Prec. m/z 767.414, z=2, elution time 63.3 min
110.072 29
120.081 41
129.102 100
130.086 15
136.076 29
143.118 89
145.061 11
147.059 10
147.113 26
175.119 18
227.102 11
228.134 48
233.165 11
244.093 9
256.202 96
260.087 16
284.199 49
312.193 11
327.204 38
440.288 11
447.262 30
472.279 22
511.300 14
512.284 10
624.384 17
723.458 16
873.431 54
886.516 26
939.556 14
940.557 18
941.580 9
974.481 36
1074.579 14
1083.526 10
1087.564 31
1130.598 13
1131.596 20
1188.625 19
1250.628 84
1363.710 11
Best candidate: [+57.0215]-ILYLTPEQEKDK [more likely than not, 70%]
Observed mass: 1532.813 Da
Fragment matches: 129.102 y1-18 | 130.086 y1-17 | 136.076 Y immonium | 143.118 a1 | 147.113 y1 | 227.102 int PE | 256.202 a2 | 284.199 b2 | 312.193 int LTP | 447.262 b3 | 873.431 y7 | 974.481 y8 | 1087.564 y9 | 1250.628 y10 | 1363.710 y11

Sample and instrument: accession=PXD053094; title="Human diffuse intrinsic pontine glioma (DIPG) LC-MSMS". Taxon: Homo sapiens. Sample conditions: material: anti-Flag immunoprecipitate from whole-cell lysate; extract: Flag affinity pull-down, SDS-PAGE gel bands. Digestion of the proteins employed trypsin. Note that the data were acquired on Q Exactive HF with HCD fragmentation.